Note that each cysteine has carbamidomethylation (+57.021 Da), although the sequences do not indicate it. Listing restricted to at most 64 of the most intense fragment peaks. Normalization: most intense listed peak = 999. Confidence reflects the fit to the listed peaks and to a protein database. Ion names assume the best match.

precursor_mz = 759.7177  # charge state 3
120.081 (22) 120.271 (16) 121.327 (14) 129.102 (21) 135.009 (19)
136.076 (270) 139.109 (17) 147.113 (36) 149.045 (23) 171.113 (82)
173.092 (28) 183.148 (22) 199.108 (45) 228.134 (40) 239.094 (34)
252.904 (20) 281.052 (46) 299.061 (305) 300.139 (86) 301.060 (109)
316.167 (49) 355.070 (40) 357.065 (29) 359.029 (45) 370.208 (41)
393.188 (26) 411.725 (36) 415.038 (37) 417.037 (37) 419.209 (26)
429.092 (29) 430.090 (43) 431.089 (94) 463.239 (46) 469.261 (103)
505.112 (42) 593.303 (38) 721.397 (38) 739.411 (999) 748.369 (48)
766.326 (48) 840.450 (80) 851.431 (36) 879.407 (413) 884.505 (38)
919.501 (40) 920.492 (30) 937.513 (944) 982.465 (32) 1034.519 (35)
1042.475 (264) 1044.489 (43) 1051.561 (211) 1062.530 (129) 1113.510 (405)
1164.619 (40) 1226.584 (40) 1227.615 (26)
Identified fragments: 739.411 = y7 | 937.513 = y9 | 879.407 = b8 | 1113.510 = b10 | 136.076 = imm. Y | 1042.475 = b9 | 1051.561 = y10 | 469.261 = y9^2+ | 300.139 = b3 | 171.113 = GL internal | 840.450 = y8 | 316.167 = PAF internal | 766.326 = b7 | 199.108 = PT internal | 370.208 = y7^2+ | 919.501 = y9-H2O | 228.134 = LN internal | 1226.584 = b11 | 721.397 = y7-H2O | 593.303 = PGHTSL internal | 147.113 = y1 | 411.725 = y8-H2O^2+ | 1034.519 = y10-NH3 | 920.492 = y9-NH3 | 393.188 = TPGH internal | 120.081 = imm. F | 129.102 = y1-H2O
Potential peptides:
1) MPAFFN(+0.98)GLYALNPTPGHTSLK, high
Mods: deamidation on N6 | Precursor mass error: +0.6 ppm | Backbone bonds with an ion: 10 of 20 | From protein: Fatty-acid amide hydrolase 2 isoform X1 (LOC113503701, A0A7E5WLE5) | Residues: 253-273 | Observed mass: 2276.131 Da

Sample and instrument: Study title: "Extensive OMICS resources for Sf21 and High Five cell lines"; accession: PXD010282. Species in the dataset: Spodoptera frugiperda and Trichoplusia ni. Experimental condition: strain: High Five; material: cells; extract: tryptic peptides, high pH reversed-phase prefractionated; method: MaxQuant Andromeda peak list, HCD FTMS. Protease for the digest: trypsin. Fragment m/z values are singly charged equivalents where a charge could be assigned, and as recorded otherwise.